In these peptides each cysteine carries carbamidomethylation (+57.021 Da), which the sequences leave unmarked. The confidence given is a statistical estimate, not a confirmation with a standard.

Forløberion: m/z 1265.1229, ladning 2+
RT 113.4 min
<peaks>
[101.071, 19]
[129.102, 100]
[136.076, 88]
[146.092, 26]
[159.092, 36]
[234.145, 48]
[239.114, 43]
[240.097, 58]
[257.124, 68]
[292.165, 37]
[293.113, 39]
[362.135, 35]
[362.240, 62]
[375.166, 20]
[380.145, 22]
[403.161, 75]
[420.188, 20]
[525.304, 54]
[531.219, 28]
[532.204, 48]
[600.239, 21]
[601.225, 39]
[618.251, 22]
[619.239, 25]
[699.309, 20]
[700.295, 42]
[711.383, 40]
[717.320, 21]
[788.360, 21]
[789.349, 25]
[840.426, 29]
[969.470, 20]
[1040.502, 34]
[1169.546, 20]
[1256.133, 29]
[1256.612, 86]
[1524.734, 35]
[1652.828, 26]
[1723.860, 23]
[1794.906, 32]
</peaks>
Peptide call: QQYESVAAKNLQEAEEWYKSK (0.99)
Elemental formula: C112H169N29O38
Precursor error: +5.1 ppm
Intensity explained: 86%
Source protein: Vimentin (VIM, P08670)
Location: 274-294
Protein's organism: Homo sapiens
Observed mass: 2528.231 Da
What each peak is: 234.145 [y2] | 362.240 [y3] | 525.304 [y4] | 711.383 [y5] | 840.426 [y6] | 969.470 [y7] | 1040.502 [y8] | 1169.546 [y9] | 1524.734 [y12] | 1652.828 [y13] | 1723.860 [y14] | 1794.906 [y15] | 257.124 [b2] | 420.188 [b3] | 129.102 [y1-H2O] | 239.114 [b2-H2O] | 240.097 [b2-NH3] | 403.161 [b3-NH3] | 531.219 [b4-H2O] | 532.204 [b4-NH3] | 618.251 [b5-H2O] | 619.239 [b5-NH3] | 717.320 [b6-H2O] | 788.360 [b7-H2O] | 101.071 [a1] | 1256.612 [precursor-NH3++] | 292.165 [internal-YK] | 293.113 [internal-YE] | 362.135 [internal-YES-H2O] | 380.145 [internal-YES] | 136.076 [immonium Y] | 159.092 [immonium W]

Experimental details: The sample analysed here came from Homo sapiens. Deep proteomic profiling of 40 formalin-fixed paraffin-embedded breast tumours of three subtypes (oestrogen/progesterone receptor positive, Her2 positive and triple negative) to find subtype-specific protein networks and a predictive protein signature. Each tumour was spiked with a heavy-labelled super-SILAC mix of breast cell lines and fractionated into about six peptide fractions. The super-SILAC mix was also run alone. Conditions of this sample: material: breast tumour tissue (FFPE) spiked with super-SILAC mix. Enzymatic digestion was performed using trypsin. Fragmentation: HCD.